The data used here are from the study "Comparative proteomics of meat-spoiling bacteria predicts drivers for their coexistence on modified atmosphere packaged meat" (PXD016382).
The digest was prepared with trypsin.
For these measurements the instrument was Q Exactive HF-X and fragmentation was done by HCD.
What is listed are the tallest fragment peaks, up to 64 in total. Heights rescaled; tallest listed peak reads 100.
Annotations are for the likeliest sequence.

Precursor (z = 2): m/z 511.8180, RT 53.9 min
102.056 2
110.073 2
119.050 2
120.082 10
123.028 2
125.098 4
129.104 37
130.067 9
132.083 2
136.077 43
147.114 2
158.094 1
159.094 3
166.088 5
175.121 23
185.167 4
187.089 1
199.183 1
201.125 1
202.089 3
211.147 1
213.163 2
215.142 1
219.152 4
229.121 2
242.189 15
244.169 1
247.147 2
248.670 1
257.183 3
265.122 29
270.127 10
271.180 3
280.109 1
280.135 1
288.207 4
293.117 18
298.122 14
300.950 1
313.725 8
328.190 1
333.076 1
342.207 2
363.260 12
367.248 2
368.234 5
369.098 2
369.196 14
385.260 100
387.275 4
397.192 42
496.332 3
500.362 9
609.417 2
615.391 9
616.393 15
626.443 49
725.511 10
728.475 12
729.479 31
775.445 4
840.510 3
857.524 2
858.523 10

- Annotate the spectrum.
  175.121 y1+ +R; 288.207 y2+ +L; 385.260 y3+ +P; 257.183 y4++ +K; 626.443 y5+ +L; 313.725 y5++; 725.511 y6+ +V; 363.260 y6++; 298.122 b2+ +[-17.0265]-QW; 397.192 b3+ +V; 158.094 y1-NH3+; 271.180 y2-NH3+; 367.248 y3-H2O+; 368.234 y3-NH3+; 496.332 y4-NH3+; 248.670 y4-NH3++; 609.417 y5-NH3+; 280.109 b2-H2O+; 270.127 a2+; 369.196 a3+; 185.167 internal VL-CO; 211.147 internal PL; 213.163 internal VL; 242.189 internal LK; 159.094 imm W

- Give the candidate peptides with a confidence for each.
  1. [-17.0265]-QWVLKPLR (confident)
Likely also present: YEIDLVLR, charge 2, m/z 510.80; its peaks: 293.117 b2+; 387.275 y3+; 500.362 y4+; 615.391 y5+; 728.475 y6+; 857.524 y7+